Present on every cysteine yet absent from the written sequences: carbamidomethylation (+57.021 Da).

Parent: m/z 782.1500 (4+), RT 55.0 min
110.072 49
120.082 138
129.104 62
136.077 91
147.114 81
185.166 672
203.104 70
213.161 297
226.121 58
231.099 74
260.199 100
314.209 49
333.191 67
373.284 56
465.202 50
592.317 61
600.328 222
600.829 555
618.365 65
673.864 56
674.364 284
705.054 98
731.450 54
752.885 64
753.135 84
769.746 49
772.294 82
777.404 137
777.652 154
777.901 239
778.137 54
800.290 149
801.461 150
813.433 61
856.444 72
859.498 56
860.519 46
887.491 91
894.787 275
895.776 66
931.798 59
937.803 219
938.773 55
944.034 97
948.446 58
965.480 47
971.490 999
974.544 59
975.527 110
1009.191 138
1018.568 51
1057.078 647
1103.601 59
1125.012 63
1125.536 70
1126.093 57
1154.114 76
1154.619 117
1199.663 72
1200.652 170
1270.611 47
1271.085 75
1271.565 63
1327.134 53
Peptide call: VLTEDEMGHPEIGDAIARLKEVLEYNAI
Reliability: 0.60
Assignments: 592.317 [y16^3+]; 1126.093 [y20^2+]; 1154.619 [y21^2+ +G]; 213.161 [b2 +VL]; 314.209 [b3 +T]; 185.166 [a2]; 777.652 [p-H2O^4+]; 777.901 [p-NH3^4+]; 110.072 [immonium H]; 136.077 [immonium Y]

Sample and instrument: The sample material stems from Homo sapiens. Fragmented by HCD.